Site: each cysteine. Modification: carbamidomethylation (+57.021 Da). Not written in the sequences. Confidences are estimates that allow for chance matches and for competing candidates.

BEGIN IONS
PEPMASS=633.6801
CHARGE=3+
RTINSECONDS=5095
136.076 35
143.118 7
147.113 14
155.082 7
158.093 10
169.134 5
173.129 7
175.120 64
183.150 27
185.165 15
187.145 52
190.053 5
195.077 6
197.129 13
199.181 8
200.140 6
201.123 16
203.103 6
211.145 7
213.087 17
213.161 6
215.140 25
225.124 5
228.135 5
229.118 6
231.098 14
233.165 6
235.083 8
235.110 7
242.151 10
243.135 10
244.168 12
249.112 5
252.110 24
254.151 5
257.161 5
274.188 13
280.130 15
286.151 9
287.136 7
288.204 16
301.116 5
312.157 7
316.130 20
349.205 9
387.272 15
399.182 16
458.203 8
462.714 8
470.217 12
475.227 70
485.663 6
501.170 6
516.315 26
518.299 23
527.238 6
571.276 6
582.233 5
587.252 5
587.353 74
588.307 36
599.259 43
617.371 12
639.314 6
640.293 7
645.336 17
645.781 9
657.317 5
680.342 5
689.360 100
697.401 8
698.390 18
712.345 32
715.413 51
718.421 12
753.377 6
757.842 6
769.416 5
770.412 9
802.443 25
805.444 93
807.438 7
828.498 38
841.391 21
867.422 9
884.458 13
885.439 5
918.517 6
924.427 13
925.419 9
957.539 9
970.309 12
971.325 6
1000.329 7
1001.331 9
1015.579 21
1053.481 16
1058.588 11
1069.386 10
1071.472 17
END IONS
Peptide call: TLAENAGLNPISTVTELR
Assignment confidence: 99%
Alternatives: none in contention
Theoretical neutral mass: 1898.0109 Da | Precursor mass error: +4.0 ppm | Share of listed intensity explained: 26% | Backbone bonds with an ion: 12 of 17 | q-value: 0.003 | Protein: T-complex protein 1 subunit delta (CCT4, P50991) | Organism: Homo sapiens | Precursor neutral mass: 1898.018 Da | Order not fixed by the main ion series: T1-L2, E4-G7, T15-E16
Identified fragments: 175.120 y1, 288.204 y2, 518.299 y4, 617.371 y5, 718.421 y6, 805.444 y7, 918.517 y8, 1015.579 y9, 807.438 y15^2, 215.140 b2, 657.317 b7, 770.412 b8, 884.458 b9, 158.093 y1-NH3, 197.129 b2-H2O, 639.314 b7-H2O, 640.293 b7-NH3, 753.377 b8-NH3, 867.422 b9-NH3, 187.145 a2, 242.151 AGL internal

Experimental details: The sample under study is from Homo sapiens. Conditions of this sample: time: 1 h; method: label-free. Proteolysis: trypsin. Fragmentation was done with HCD.